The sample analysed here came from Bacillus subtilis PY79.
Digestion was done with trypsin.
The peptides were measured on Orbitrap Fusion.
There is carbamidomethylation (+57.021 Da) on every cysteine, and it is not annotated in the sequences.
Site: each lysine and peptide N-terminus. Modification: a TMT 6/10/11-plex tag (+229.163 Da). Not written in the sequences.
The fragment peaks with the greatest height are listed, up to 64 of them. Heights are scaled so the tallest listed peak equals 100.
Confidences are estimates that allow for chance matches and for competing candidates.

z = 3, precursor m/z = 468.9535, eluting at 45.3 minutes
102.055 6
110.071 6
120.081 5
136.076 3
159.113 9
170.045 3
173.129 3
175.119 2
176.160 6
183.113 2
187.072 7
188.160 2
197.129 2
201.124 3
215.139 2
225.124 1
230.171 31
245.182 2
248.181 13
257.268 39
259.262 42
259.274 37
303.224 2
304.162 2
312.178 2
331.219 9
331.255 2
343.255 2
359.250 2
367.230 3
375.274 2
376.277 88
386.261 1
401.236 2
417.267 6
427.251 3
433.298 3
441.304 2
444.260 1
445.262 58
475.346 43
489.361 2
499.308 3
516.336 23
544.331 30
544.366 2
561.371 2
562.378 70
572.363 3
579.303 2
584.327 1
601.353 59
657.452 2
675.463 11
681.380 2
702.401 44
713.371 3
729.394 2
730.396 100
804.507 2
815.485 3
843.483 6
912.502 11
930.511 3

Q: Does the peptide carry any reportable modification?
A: Modifications to report: none.

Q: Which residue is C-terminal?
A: K (lysine).

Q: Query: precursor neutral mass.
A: The expression (m/z − 1.00728) × 3 evaluates to 1403.839 Da.

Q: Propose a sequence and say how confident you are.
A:
  TNVGELSVK (almost certain, 99%)

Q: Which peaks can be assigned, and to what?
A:
102.055,Imm-E
173.129,internal LS-CO
183.113,internal LS-H2O
187.072,internal GE
201.124,internal LS
230.171,intact tag
303.224,a1
331.219,b1
359.250,y1-NH3
376.277,y1
417.267,a2
427.251,b2-H2O
445.262,b2
475.346,y2
516.336,a3
544.331,b3
544.366,y3-H2O
562.378,y3
584.327,b4-NH3
601.353,b4
657.452,y4-H2O
675.463,y4
702.401,a5
713.371,b5-NH3
730.396,b5
804.507,y5
815.485,a6
843.483,b6
912.502,b7-H2O
930.511,b7

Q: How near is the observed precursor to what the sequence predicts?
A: Calculated m/z: 468.9536; error: -0.2 ppm.

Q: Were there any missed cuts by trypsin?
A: No, none.

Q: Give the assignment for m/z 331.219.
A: m/z 331.219 is identified as b1, representing the first residue (T), charge 1+.

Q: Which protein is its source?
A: Lysine--tRNA ligase (lysS, P37477), residues 127 to 135.